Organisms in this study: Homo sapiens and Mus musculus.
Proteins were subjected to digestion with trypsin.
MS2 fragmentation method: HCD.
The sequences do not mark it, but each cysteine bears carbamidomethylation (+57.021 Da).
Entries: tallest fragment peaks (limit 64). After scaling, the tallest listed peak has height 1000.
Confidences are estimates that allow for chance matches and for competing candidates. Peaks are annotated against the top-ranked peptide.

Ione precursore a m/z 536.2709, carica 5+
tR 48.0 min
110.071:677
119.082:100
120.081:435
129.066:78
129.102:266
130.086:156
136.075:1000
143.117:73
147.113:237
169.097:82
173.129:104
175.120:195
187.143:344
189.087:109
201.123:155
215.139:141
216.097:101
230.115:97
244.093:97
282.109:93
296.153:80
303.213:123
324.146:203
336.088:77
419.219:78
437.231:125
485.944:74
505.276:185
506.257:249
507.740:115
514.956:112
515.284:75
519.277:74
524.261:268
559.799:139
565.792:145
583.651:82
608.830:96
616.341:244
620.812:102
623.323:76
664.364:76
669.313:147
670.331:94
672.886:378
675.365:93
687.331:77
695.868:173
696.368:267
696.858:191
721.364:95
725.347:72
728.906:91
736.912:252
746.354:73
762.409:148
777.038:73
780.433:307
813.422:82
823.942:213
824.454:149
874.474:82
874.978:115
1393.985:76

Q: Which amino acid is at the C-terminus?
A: K (lysine).

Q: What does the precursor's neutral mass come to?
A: The calculation (m/z − 1.00728) × 5 returns 2676.318 Da.

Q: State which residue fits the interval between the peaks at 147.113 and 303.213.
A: Between the peaks lies a gap of 156.100, matching arginine (R), for which the residue mass is 156.101.

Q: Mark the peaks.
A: 147.113 is y1, 303.213 is y2, 505.276 is y4, 169.097 is y4^3, 675.365 is y6, 762.409 is y7, 559.799 is y10^2, 616.341 is y11^2, 672.886 is y12^2, 736.912 is y13^2, 780.433 is y14^2, 823.942 is y15^2, 874.474 is y16^2, 324.146 is b2, 437.231 is b3, 524.261 is b4, 687.331 is b5, 129.102 is y1-H2O, 130.086 is y1-NH3, 664.364 is y12-NH3^2, 419.219 is b3-H2O, 506.257 is b4-H2O, 669.313 is b5-H2O, 296.153 is a2, 173.129 is IS-CO internal, 189.087 is TS internal, 201.123 is IS internal, 216.097 is SQ internal, 244.093 is NE internal, 110.071 is immonium H, 136.075 is immonium Y, 874.978 is y16^2 isotope

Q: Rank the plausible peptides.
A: HWISYNETSSQLLRAESGLSDRK (secure)

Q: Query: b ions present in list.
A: b2, b3, b4 and b5.

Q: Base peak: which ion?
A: At m/z 136.075: immonium Y, corresponding to the immonium ion of tyrosine.

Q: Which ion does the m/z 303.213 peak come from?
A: You are looking at y2 at m/z 303.213, which corresponds to the last 2 residues (RK), charge 1+.